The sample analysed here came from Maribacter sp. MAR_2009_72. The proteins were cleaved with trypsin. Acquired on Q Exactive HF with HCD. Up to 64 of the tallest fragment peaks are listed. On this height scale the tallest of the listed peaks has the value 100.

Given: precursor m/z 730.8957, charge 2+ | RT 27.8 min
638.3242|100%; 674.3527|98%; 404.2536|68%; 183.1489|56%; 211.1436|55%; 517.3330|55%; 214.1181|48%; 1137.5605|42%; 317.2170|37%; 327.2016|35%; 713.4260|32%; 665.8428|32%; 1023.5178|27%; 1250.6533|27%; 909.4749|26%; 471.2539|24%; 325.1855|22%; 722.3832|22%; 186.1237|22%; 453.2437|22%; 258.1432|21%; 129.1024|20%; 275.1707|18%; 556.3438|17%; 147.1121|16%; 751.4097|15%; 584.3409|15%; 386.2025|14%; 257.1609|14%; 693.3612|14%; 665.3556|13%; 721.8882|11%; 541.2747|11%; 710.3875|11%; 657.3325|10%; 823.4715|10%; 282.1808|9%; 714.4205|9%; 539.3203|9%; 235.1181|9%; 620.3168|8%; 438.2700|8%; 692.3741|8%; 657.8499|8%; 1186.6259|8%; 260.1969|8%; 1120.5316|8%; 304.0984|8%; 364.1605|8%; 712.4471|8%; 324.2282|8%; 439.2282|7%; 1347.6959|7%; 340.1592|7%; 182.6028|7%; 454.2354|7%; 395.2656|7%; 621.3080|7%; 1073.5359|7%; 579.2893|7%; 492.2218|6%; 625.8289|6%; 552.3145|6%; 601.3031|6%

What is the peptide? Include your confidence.
IPLNNGTLPHEQK
Match confidence: very strong

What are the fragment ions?
129.1024,y1-H2O
147.1121,y1
183.1489,a2
211.1436,b2
235.1181,internal PH
257.1609,y2-H2O
258.1432,y2-NH3
275.1707,y2
324.2282,b3
325.1855,internal PLN
364.1605,internal PHE
386.2025,y3-H2O
438.2700,b4
439.2282,internal PLNN
492.2218,internal PHEQ
541.2747,y4
552.3145,b5
620.3168,y5-H2O
621.3080,y5-NH3
625.8289,y11^2
638.3242,y5
657.8499,b12^2
665.3556,y12-H2O^2
665.8428,y12-NH3^2
674.3527,y12^2
692.3741,b7-H2O
693.3612,b7-NH3
710.3875,b7
721.8882,prec-H2O^2
722.3832,prec-NH3^2
751.4097,y6
823.4715,b8
909.4749,y8
1023.5178,y9
1120.5316,y10-NH3
1137.5605,y10
1186.6259,b11
1250.6533,y11
1347.6959,y12

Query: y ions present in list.
y1, y2, y4, y5, y6, y8, y9, y10, y11 and y12.

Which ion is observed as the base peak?
m/z 638.3242, ion y5, the last 5 residues (PHEQK), charge 1+.

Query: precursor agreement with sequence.
A theoretical m/z of 730.8964 puts the error at -1.0 ppm.

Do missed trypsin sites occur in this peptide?
None present.